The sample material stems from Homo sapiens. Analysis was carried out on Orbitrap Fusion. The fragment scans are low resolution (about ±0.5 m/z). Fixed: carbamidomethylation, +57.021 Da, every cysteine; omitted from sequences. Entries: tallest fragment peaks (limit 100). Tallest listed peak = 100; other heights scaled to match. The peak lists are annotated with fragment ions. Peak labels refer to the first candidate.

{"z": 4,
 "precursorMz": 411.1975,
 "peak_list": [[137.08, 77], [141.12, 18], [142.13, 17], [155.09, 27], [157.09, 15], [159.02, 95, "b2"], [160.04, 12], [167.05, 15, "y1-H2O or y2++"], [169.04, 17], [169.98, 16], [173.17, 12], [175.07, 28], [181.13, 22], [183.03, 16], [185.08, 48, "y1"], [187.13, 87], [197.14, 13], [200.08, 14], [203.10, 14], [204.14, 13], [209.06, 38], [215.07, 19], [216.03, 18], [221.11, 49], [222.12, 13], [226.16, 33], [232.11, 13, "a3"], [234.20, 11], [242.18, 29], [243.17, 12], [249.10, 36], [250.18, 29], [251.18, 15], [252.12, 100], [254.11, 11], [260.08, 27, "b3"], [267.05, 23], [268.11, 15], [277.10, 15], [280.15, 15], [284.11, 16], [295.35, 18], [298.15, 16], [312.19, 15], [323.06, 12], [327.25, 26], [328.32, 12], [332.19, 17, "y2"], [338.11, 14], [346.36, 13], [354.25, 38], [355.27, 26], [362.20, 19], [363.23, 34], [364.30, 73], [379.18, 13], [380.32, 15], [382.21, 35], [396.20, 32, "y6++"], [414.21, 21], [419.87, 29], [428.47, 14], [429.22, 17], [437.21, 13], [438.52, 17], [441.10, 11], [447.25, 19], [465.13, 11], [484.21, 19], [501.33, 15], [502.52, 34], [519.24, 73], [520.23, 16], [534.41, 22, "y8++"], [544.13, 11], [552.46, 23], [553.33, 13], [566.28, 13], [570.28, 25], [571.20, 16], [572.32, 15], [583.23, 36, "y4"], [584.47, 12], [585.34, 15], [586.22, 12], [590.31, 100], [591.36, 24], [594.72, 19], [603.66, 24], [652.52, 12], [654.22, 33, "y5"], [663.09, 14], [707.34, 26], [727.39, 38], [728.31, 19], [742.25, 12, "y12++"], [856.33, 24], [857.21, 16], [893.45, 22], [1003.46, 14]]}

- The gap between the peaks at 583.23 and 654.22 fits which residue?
  That is a gap of 70.99, so it matches alanine (A) (residue mass 71.04).

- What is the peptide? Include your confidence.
  TGTITTFEHAHNM(+15.99)R(+10.01) [0.99]

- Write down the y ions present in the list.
  y1, y2, y4, y5, y6, y8 and y12.

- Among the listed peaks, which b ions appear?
  b2 and b3.

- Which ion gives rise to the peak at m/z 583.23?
  The identity of the m/z 583.23 peak is y4: the last 4 residues (HNMR), charge 1+.

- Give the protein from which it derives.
  Elongation factor 2 (EEF2, P13639), residues 482 to 495.